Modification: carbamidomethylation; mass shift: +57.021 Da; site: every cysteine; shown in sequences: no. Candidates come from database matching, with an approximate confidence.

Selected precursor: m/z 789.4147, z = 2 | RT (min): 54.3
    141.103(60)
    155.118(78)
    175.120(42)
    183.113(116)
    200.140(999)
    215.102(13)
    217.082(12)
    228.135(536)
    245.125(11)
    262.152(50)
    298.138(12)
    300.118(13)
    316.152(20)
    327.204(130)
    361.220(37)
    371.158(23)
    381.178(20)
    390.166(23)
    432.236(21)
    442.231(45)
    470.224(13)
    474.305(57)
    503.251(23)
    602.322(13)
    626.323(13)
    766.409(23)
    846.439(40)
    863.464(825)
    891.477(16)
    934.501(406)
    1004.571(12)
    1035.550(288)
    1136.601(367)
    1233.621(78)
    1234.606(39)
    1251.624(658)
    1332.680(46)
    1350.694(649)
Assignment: NIVDTTAPYELVSR (confidence 99%)
Modifications: none | Elemental formula: C69H112N18O24 | Precursor mass error: +3.3 ppm | Bond coverage: 11 of 13 | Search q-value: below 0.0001 | Protein's organism: Brucella abortus | Order not shown by the fragments: N1-I2, Y9-E10
Matched peaks: 175.12 y1; 200.14 a2; 215.10 internal VD; 217.08 internal DT; 228.14 b2; 245.13 y2-NH3; 262.15 y2; 298.14 internal VDT-H2O; 316.15 internal VDT; 327.20 b3; 361.22 y3; 390.17 internal PYE; 432.24 y7^2; 442.23 b4; 474.31 y4; 503.25 internal PYEL; 602.32 internal PYELV; 766.41 y6; 846.44 y7-NH3; 863.46 y7; 934.50 y8; 1035.55 y9; 1136.60 y10; 1233.62 y11-H2O; 1234.61 y11-NH3; 1251.62 y11; 1332.68 y12-H2O; 1350.69 y12

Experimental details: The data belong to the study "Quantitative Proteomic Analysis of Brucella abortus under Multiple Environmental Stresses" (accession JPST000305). Organism of origin: Brucella abortus. Conditions of this sample: strain: 104-M; material: cells. Enzymatic digestion was performed using trypsin. The mass spectrometer was Q Exactive.